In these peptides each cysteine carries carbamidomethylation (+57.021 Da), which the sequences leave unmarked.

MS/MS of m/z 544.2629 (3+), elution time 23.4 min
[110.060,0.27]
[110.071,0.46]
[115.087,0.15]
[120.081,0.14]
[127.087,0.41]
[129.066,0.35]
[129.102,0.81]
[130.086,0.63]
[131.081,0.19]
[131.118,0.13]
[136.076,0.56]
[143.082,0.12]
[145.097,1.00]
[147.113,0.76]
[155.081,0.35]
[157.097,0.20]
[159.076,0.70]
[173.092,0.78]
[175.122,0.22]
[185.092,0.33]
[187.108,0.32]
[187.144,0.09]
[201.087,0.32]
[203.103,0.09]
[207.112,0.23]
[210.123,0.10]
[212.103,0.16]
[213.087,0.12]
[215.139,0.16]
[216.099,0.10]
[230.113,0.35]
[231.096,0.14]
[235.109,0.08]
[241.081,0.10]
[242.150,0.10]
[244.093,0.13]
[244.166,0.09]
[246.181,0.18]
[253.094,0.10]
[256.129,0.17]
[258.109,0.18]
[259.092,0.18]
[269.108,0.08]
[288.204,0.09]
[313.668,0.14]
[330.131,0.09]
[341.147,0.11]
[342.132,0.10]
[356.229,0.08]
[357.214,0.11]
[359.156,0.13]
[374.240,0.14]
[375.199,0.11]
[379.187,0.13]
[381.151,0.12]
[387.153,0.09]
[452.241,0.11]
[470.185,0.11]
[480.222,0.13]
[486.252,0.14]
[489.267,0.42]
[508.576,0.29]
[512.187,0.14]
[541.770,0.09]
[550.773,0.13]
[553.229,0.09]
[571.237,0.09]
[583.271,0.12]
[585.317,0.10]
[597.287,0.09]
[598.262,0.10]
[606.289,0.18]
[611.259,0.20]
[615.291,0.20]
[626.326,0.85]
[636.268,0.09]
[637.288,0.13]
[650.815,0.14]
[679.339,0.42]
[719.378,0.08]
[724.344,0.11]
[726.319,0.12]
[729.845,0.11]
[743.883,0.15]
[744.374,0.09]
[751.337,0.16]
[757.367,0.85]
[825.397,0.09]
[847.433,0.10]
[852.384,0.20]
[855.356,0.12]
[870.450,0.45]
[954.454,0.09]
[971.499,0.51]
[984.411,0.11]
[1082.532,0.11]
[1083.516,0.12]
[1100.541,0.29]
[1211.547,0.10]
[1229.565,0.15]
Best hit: ATTGAEETLMHDQVK
Chance of being right: 99%
Modifications: none; Elemental formula: C67H111N19O26S; Monoisotopic mass: 1629.7668 Da; Share of listed intensity explained: 67%; Protein: Dual E2 ubiquitin-conjugating enzyme/E3 ubiquitin-protein ligase BIRC6 (BIRC6, Q9NR09); Taxon: Homo sapiens; Observed mass: 1629.767 Da; Stretches of unproven order: A1-T2, T3-G4
Matched peaks: y1+ = 147.113 | y2+ = 246.181 | y3+ = 374.240 | y4+ = 489.267 | y5+ = 626.326 | y5++ = 313.668 | y6+ = 757.367 | y6++ = 379.187 | y7+ = 870.450 | y8+ = 971.499 | y8++ = 486.252 | y9+ = 1100.541 | y9++ = 550.773 | y10++ = 615.291 | y11++ = 650.815 | y13++ = 729.845 | b2+ = 173.092 | y1-H2O+ = 129.102 | y1-NH3+ = 130.086 | y3-H2O+ = 356.229 | y3-NH3+ = 357.214 | y9-H2O+ = 1082.532 | y9-NH3+ = 1083.516 | y9-H2O++ = 541.770 | y10-H2O++ = 606.289 | b2-H2O+ = 155.081 | b3-H2O+ = 256.129 | a2+ = 145.097 | int GA = 129.066 | int TG-CO = 131.081 | int TG = 159.076 | int TT-H2O = 185.092 | int TL-CO = 187.144 | int AE = 201.087 | int TT = 203.103 | int TGA-H2O = 212.103 | int ET-H2O = 213.087 | int TL = 215.139 | int DQ-CO = 216.099 | int TGA = 230.113 | int ET = 231.096 | int EE-H2O = 241.081 | int DQ = 244.093 | int HD = 253.094 | int GAE = 258.109 | int EE = 259.092 | int MH = 269.108 | int AEE = 330.131 | int TGAE = 359.156 | int HDQ = 381.151 | int GAEE = 387.153 | int HDQV = 480.222 | imm. H = 110.071

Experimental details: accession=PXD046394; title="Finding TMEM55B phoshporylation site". The sample was prepared from Homo sapiens. Recorded for this sample: strain: U2OS; material: cells; genotype: TMEM55B wild type-GFP expression (adenovirus); extract: GFP pull-down, gel band, chymotrypsin digest. The instrument was Orbitrap Fusion Lumos, and the fragmentation method was HCD.